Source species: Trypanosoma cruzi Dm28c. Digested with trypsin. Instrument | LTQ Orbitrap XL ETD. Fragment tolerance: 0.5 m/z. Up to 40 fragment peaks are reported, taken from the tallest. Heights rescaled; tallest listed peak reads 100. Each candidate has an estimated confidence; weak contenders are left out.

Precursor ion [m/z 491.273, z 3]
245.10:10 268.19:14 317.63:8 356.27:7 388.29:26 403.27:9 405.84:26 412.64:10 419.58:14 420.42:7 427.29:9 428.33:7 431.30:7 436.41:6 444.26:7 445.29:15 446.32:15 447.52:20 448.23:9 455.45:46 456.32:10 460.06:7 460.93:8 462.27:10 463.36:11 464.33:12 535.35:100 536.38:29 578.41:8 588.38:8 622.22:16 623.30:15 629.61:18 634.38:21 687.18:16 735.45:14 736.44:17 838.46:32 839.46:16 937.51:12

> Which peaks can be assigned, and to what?
m/z 535.35: y4
m/z 838.46: b7
m/z 536.38: y4 M+1
m/z 388.29: y3
m/z 634.38: y5
m/z 629.61: y10++
m/z 839.46: b7 M+1
m/z 687.18: y11++
m/z 268.19: y4++
m/z 937.51: b8
m/z 448.23: y7++ or b4-NH3
m/z 578.41: b5
m/z 317.63: y5++

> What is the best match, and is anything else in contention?
VDLHIPYVFNVR
Assignment confidence: near certain
Next best: none

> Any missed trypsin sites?
No.

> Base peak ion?
The annotation at m/z 535.35 is y4, which stands for the last 4 residues (FNVR), charge 1+.